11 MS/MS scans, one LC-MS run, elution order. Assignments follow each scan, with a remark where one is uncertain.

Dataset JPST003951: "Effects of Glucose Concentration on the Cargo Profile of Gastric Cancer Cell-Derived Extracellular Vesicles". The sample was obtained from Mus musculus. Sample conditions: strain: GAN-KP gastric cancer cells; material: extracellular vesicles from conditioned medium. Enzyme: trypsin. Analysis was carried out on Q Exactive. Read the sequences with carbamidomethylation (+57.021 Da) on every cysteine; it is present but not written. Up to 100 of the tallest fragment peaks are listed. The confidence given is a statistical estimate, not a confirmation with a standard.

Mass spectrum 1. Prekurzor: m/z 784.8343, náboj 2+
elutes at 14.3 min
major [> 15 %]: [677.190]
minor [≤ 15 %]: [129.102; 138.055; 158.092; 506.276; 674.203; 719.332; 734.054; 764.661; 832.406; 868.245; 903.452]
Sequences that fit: {"CSGTEMALQQCQR": 0.90}
Calculated monoisotopic mass: 1567.6541 Da | Mass error: -0.1 ppm | Intensity explained: 19% | Backbone bonds with an ion: 3 of 12 | Source protein: Lysyl oxidase homolog 4 (Loxl4, Q924C6) | Organism: Mus musculus | Precursor neutral mass: 1567.654 Da
What each peak is:
158.092 → y1-NH3
719.332 → y5
832.406 → y6
903.452 → y7

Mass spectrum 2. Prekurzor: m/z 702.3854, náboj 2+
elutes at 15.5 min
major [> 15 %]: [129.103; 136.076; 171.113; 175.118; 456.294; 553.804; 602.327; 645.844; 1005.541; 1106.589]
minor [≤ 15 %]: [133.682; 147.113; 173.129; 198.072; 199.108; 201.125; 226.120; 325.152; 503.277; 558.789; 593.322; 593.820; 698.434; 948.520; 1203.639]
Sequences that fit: {"KPTFQLSSPDRK": 0.55, "SLPVGNTVFDLNK": 0.15}
Precursor neutral mass: 1402.756 Da
What each peak is, taking the likeliest candidate:
129.103 → y1-H2O
147.113 → y1
602.327 → b5

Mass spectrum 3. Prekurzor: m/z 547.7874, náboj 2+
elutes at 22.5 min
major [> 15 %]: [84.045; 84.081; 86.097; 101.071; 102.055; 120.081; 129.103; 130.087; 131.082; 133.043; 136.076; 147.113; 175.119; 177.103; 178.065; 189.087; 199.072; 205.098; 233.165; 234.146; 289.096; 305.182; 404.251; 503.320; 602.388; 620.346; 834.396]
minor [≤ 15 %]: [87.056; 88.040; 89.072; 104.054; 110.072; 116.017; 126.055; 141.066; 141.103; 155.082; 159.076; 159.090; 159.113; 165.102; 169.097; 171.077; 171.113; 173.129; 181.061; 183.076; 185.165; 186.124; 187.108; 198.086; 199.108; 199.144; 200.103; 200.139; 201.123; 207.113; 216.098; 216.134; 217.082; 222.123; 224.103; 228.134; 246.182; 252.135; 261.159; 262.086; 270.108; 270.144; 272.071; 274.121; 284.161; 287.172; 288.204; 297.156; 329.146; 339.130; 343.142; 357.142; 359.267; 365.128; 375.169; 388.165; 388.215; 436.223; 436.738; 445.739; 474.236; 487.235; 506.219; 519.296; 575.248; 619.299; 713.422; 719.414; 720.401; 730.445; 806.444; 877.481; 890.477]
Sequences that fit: {"GFCQVVVASK": 0.99}
Calculated monoisotopic mass: 1093.5590 Da | Mass error: +1.1 ppm | Intensity explained: 48% | Backbone bonds with an ion: 8 of 9 | Source protein: Solute carrier family 12 member 4 (Slc12a4, Q9JIS8) | Organism: Mus musculus | Precursor neutral mass: 1093.560 Da
What each peak is:
84.045 → Q-NH3 immonium
84.081 → K-NH3 immonium
101.071 → Q immonium
120.081 → F immonium
129.103 → y1-H2O
130.087 → y1-NH3
133.043 → C(cam) immonium
147.113 → y1
177.103 → a2
205.098 → b2
216.134 → y2-H2O
234.146 → y2
287.172 → y3-H2O
305.182 → y3
365.128 → b3
388.165 → int. CQV
404.251 → y4
436.738 → y8-H2O^2+
445.739 → y8^2+
487.235 → int. CQVV
503.320 → y5
602.388 → y6
713.422 → y7-NH3
730.445 → y7
890.477 → y8

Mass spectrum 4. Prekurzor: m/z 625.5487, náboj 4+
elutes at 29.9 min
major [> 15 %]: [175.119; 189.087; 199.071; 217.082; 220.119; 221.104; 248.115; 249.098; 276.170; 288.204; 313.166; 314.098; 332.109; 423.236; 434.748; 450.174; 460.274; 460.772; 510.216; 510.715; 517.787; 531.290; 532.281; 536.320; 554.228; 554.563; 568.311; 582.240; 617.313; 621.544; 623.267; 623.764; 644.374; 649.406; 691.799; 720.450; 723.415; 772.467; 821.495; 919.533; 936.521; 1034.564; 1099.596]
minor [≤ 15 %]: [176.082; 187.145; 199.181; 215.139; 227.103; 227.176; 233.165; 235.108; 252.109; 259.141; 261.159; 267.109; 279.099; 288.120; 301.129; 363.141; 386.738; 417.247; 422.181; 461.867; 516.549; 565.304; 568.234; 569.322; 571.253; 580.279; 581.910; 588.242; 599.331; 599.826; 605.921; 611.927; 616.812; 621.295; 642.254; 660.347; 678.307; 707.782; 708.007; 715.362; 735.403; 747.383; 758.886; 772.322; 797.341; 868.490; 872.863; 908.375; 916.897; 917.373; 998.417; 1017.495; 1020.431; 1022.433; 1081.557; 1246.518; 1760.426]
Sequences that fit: {"QHNSPSDRDPEHYDTAILFTR": 0.90}
Calculated monoisotopic mass: 2498.1575 Da | Mass error: +3.3 ppm | Intensity explained: 40% | Backbone bonds with an ion: 9 of 20 | Source protein: A disintegrin and metalloproteinase with thrombospondin motifs 1 (Adamts1, P97857) | Organism: Mus musculus | Precursor neutral mass: 2498.166 Da
What each peak is:
175.119 → y1
248.115 → b2-H2O
249.098 → b2-NH3
259.141 → y2-NH3
276.170 → y2
288.120 → int. DTA
363.141 → b3-NH3
423.236 → y3
450.174 → b4-NH3
510.216 → b9-H2O^2+
510.715 → b9-NH3^2+
536.320 → y4
571.253 → int. PSDRD
621.295 → prec-NH3^4+
621.544 → prec-NH3^4+ M+1
623.267 → b11-H2O^2+
623.764 → b11-NH3^2+
642.254 → int. PEHYD
649.406 → y5
691.799 → b12-H2O^2+
720.450 → y6
821.495 → y7
916.897 → b16-H2O^2+
917.373 → b16-NH3^2+
936.521 → y8
1020.431 → b9-NH3
1081.557 → y9-H2O
1099.596 → y9
1246.518 → b11-NH3

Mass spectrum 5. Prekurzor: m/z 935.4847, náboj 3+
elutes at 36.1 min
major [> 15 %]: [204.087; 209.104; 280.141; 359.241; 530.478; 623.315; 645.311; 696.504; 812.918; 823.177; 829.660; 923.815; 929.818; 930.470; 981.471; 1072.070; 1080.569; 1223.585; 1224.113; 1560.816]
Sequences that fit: {"AHAHLDTGRREPWLLASQYQDAIR": 0.60}
Precursor neutral mass: 2803.432 Da
What each peak is:
209.104 → b2
280.141 → b3
359.241 → y3
645.311 → b6
1080.569 → y18^2+
1560.816 → y13

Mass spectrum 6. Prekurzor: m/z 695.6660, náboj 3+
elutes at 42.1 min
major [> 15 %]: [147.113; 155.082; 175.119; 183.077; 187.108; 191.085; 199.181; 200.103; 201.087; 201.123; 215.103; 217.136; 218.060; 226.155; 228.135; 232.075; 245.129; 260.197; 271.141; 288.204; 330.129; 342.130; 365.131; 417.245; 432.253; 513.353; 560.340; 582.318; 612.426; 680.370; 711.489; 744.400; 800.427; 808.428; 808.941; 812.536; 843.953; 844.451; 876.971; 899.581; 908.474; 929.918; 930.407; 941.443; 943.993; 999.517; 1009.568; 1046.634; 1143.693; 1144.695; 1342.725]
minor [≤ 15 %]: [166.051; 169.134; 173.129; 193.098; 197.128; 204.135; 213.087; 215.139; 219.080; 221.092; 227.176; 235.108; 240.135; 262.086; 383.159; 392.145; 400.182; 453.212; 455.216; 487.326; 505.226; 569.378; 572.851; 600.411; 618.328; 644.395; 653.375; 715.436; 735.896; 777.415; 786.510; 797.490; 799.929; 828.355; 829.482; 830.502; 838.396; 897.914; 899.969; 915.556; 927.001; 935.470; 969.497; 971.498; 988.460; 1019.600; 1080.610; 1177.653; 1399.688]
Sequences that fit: {"LICGFM(+15.99)DDCKNDINLLK": 0.90}
Calculated monoisotopic mass: 2083.9741 Da | Mass error: +1.0 ppm | Intensity explained: 10% | Backbone bonds with an ion: 7 of 16 | Source protein: Golgi apparatus protein 1 (Glg1, Q61543) | Organism: Mus musculus | Precursor neutral mass: 2083.976 Da
What each peak is:
147.113 → y1
199.181 → a2
227.176 → b2
260.197 → y2
487.326 → y4
600.411 → y5
715.436 → y6
829.482 → y7
897.914 → y15-CH4SO^2+
929.918 → y15^2+

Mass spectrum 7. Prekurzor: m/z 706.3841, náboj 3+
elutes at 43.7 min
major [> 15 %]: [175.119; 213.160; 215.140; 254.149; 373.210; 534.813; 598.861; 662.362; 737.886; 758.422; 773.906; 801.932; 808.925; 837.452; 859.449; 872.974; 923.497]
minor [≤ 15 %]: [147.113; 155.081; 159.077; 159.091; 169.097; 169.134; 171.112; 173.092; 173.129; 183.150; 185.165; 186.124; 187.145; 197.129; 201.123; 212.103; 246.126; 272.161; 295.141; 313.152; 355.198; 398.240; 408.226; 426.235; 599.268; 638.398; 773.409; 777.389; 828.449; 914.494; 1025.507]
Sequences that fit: {"GTITAASGFDPLRDAEVLRK": 0.90}
Calculated monoisotopic mass: 2116.1277 Da | Mass error: +1.3 ppm | Intensity explained: 67% | Backbone bonds with an ion: 8 of 19 | Source protein: Annexin A11 (Anxa11, P97384) | Organism: Mus musculus | Precursor neutral mass: 2116.130 Da
What each peak is:
147.113 → y1
155.081 → int. TA-H2O
159.077 → b2
173.092 → int. TA
185.165 → int. VL-CO
187.145 → int. TI-CO
197.129 → int. TI-H2O
213.160 → int. VL
215.140 → int. TI
254.149 → b3-H2O
272.161 → b3
355.198 → b4-H2O
373.210 → b4
426.235 → b5-H2O
598.861 → y10^2+
758.422 → y13^2+
801.932 → y14^2+
828.449 → y15-H2O^2+
837.452 → y15^2+
872.974 → y16^2+
914.494 → y17-H2O^2+
923.497 → y17^2+

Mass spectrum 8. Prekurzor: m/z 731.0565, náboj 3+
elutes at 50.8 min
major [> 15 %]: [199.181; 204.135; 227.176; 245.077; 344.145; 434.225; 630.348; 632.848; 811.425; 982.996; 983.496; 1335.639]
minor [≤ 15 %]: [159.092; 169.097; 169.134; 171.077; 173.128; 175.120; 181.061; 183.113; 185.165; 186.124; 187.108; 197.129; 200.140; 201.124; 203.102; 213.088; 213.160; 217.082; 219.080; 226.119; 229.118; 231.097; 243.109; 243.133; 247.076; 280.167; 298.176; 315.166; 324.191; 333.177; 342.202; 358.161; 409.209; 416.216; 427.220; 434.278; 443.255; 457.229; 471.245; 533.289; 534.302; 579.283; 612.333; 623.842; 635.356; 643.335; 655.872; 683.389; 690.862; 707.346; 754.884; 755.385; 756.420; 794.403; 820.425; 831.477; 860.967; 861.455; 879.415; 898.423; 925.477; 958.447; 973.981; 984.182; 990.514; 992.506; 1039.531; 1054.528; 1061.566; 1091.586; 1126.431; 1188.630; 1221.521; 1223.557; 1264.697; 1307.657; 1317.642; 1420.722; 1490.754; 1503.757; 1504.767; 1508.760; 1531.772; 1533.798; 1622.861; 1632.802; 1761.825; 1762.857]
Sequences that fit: {"LIDEVIEDTRYTLPVTEGK": 0.99}
Calculated monoisotopic mass: 2190.1420 Da | Mass error: +2.6 ppm | Intensity explained: 78% | Backbone bonds with an ion: 12 of 18 | Source protein: Myoferlin (Myof, Q69ZN7) | Organism: Mus musculus | Precursor neutral mass: 2190.148 Da
What each peak is:
169.134 → int. PV-CO
173.128 → int. VT-CO
183.113 → int. VT-H2O
185.165 → int. VI-CO
186.124 → y2-H2O
187.108 → y2-NH3
197.129 → int. PV
199.181 → a2
201.124 → int. VT
203.102 → int. TE-CO
204.135 → y2
213.088 → int. TE-H2O
213.160 → int. VI
217.082 → int. DT
227.176 → b2
229.118 → int. ID
231.097 → int. TE
243.133 → int. IE
245.077 → int. DE
280.167 → int. PVT-H2O
298.176 → int. PVT
315.166 → y3-H2O
324.191 → b3-H2O
333.177 → y3
342.202 → b3
344.145 → int. DEV
358.161 → int. IDE
416.216 → y4-H2O
427.220 → int. PVTE
434.225 → y4
457.229 → int. IDEV
471.245 → b4
533.289 → y5
534.302 → int. RYTL
612.333 → y6-H2O
623.842 → y11-H2O^2+
630.348 → y6
632.848 → y11^2+
754.884 → y13^2+
755.385 → y13^2+ M+1
811.425 → y14^2+
860.967 → y15^2+
925.477 → y16^2+
973.981 → y17-H2O^2+
982.996 → y17^2+
983.496 → y17^2+ M+1
990.514 → y9-NH3
1039.531 → y18^2+
1264.697 → y11
1490.754 → y13-H2O
1508.760 → y13

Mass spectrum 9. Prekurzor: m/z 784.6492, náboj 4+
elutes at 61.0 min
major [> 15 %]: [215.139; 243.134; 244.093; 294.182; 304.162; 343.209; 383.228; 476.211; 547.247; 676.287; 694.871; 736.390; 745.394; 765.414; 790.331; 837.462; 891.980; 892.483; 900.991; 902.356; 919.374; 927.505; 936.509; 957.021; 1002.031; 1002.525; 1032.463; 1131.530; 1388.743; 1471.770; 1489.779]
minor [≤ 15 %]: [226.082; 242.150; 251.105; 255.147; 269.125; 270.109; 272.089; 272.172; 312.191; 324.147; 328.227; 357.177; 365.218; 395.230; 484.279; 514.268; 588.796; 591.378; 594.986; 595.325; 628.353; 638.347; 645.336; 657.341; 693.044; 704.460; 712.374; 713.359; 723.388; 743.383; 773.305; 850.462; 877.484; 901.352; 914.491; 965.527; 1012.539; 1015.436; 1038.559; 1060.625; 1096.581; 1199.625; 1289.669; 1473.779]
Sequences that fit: {"TILQMSLDHHIVTPLTAM(+15.99)VIENDAGDER": 0.90}
Calculated monoisotopic mass: 3134.5376 Da | Mass error: +9.6 ppm | Intensity explained: 55% | Backbone bonds with an ion: 12 of 27 | Source protein: Inter-alpha-trypsin inhibitor heavy chain H2 (Itih2, Q61703) | Organism: Mus musculus | Precursor neutral mass: 3134.568 Da
What each peak is:
215.139 → b2
226.082 → int. EN-H2O
242.150 → int. LQ
243.134 → int. IE
244.093 → int. EN
294.182 → int. TPL-H2O
304.162 → y2
312.191 → int. TPL
328.227 → b3
357.177 → int. IEN
383.228 → int. PLTA
476.211 → y4
547.247 → y5
588.796 → b10^2+
645.336 → b11^2+
694.871 → b12^2+
736.390 → b13-H2O^2+
745.394 → b13^2+
850.462 → b15^2+
891.980 → b16-H2O^2+
892.483 → b16-NH3^2+
900.991 → b16^2+
927.505 → b17-H2O^2+
936.509 → b17^2+
1289.669 → b11
1388.743 → b12
1471.770 → b13-H2O
1489.779 → b13

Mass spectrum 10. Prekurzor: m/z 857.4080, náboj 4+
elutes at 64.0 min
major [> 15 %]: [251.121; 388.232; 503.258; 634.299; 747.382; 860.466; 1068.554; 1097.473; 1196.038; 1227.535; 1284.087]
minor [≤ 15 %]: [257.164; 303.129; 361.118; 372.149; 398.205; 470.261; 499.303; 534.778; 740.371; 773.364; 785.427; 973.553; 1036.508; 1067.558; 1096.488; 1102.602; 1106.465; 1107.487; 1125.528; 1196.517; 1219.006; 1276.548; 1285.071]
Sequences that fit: {"SQSSVFHGFFSM(+15.99)PETHCQTLELLLMDNVR": 0.90}
Calculated monoisotopic mass: 3425.5843 Da | Mass error: +5.4 ppm | Intensity explained: 73% | Backbone bonds with an ion: 10 of 28 | Source protein: Integrin alpha-3 (Itga3, Q62470) | Organism: Mus musculus | Precursor neutral mass: 3425.603 Da
What each peak is:
257.164 → y2-NH3
303.129 → b3
361.118 → int. MDN
372.149 → b4-H2O
388.232 → y3
503.258 → y4
634.299 → y5
747.382 → y6
773.364 → b7
860.466 → y7
973.553 → y8
1097.473 → b19-H2O^2+
1102.602 → y9
1106.465 → b19^2+
1107.487 → b10-NH3
1219.006 → b21-NH3^2+
1227.535 → b21^2+
1284.087 → b22^2+

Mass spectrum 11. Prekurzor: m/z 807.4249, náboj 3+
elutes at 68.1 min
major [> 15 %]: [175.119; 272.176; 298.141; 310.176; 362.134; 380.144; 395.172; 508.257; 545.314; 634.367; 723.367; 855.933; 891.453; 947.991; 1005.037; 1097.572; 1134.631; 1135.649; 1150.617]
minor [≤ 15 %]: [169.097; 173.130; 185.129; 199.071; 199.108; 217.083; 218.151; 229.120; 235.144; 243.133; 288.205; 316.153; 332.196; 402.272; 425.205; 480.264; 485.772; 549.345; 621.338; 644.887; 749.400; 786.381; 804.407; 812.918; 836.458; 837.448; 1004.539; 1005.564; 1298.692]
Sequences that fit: {"EPWLLASQYQDAIRDALFQR": 0.90}
Calculated monoisotopic mass: 2419.2284 Da | Mass error: +10.1 ppm | Intensity explained: 58% | Backbone bonds with an ion: 9 of 19 | Source protein: Neutral alpha-glucosidase AB (Ganab, Q8BHN3) | Organism: Mus musculus | Precursor neutral mass: 2419.253 Da
What each peak is:
175.119 → y1
185.129 → int. LA
199.108 → a2
332.196 → int. ALF
395.172 → b3-H2O
508.257 → b4-H2O
545.314 → y9^2+
621.338 → b5-H2O
634.367 → y5
749.400 → y6
855.933 → y14^2+
891.453 → y15^2+
947.991 → y16^2+
1004.539 → y17^2+
1097.572 → y18^2+